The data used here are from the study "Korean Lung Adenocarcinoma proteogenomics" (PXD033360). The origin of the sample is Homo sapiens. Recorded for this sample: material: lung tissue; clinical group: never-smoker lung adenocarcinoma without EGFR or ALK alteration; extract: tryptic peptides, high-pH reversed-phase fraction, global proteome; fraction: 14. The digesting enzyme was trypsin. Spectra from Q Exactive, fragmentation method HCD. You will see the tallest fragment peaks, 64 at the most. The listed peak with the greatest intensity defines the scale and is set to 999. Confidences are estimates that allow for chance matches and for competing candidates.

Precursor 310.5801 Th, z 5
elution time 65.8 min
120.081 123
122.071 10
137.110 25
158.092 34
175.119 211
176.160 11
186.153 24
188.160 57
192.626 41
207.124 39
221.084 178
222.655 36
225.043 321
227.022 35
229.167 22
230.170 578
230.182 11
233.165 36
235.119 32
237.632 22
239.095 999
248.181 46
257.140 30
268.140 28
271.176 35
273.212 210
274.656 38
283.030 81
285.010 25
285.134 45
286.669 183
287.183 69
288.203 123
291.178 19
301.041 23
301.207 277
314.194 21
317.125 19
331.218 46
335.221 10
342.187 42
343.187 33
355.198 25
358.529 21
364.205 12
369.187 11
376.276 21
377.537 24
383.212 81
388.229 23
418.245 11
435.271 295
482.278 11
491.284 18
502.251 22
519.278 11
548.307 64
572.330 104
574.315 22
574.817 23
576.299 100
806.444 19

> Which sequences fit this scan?
(tmt)-ATGQRPHHFLR (0.99)

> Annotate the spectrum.
120.081 = Imm-F, 158.092 = y1-NH3, 175.119 = y1, 230.170 = cleaved tag, 271.176 = y2-NH3, 273.212 = a1, 286.669 = y4++, 288.203 = y2, 301.207 = b1, 342.187 = internal GQR, 355.198 = y5++, 364.205 = y8+++, 383.212 = y9+++, 418.245 = y3-NH3, 435.271 = y3, 519.278 = internal QRPH, 572.330 = y4, 574.315 = y9++, 574.817 = y9++ M+1, 806.444 = y6

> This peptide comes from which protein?
Tryptophan--tRNA ligase, cytoplasmic (WARS1, P23381), residues 123 to 133.